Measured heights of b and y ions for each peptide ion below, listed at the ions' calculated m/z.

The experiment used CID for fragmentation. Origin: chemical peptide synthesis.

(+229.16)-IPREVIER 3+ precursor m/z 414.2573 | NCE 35
175.119	24	y(1)
209.126	1	y(3)++
298.708	20	b(3)++
304.162	8	y(2)
343.254	24	b(1)
363.229	13	b(4)++
401.233	2	y(6)++
417.246	1	y(3)
440.307	1	b(2)
449.759	14	y(7)++
469.305	29	b(6)++
516.314	15	y(4)
533.827	100	b(7)++
645.357	12	y(5)

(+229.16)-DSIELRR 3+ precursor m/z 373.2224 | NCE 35
175.119	20	y(1)
222.656	100	y(3)++
287.177	2	y(4)++
331.220	2	y(2)
345.197	16	b(1)
387.235	37	y(6)++
432.229	12	b(2)
444.304	4	y(3)
472.274	20	b(6)++
545.313	10	b(3)
573.347	2	y(4)
674.356	38	b(4)
787.440	2	b(5)

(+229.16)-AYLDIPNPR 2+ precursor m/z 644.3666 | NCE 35
272.172	2	y(2)
301.207	3	b(1)
464.271	3	b(2)
483.267	4	y(4)
577.355	3	b(3)
596.352	100	y(5)
692.382	92	b(4)
711.378	2	y(6)
805.466	7	b(5)
824.462	2	y(7)
987.526	3	y(8)
1016.561	5	b(7)

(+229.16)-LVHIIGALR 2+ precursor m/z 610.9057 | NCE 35
175.119	9	y(1)
288.203	4	y(2)
343.254	69	b(1)
346.736	13	b(4)++
359.240	4	y(3)
390.248	5	y(7)++
403.279	7	b(5)++
416.262	23	y(4)
431.789	55	b(6)++
439.782	3	y(8)++
442.323	70	b(2)
467.308	56	b(7)++
523.850	13	b(8)++
529.346	35	y(5)
579.382	62	b(3)
642.430	27	y(6)
692.466	37	b(4)
779.489	100	y(7)
805.550	32	b(5)
862.571	16	b(6)
878.557	96	y(8)
933.608	27	b(7)
1046.692	35	b(8)

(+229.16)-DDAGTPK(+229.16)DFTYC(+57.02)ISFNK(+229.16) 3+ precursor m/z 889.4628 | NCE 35
345.197	9	b(1)
362.713	2	y(4)++
376.276	10	y(1)
460.224	35	b(2)
490.319	9	y(2)
531.261	4	b(3)
572.324	6	b(7)++
580.802	5	y(7)++
588.283	5	b(4)
629.838	100	b(8)++
631.326	6	y(8)++
637.387	12	y(3)
689.330	15	b(5)
703.372	11	b(9)++
704.860	1	y(9)++
724.419	42	y(4)
753.896	10	b(10)++
835.427	13	b(11)++
837.503	24	y(5)
915.443	35	b(12)++
941.003	2	y(11)++
971.985	20	b(13)++
989.529	42	y(12)++
997.534	21	y(6)
1015.501	14	b(14)++
1040.053	7	y(13)++
1068.564	12	y(14)++
1089.035	3	b(15)++
1104.082	65	y(15)++
1143.641	3	b(7)
1146.056	7	b(16)++
1160.597	16	y(7)
1161.596	22	y(16)++
1258.668	4	b(8)
1261.645	10	y(8)
1408.713	28	y(9)
1506.784	1	b(10)
1523.740	4	y(10)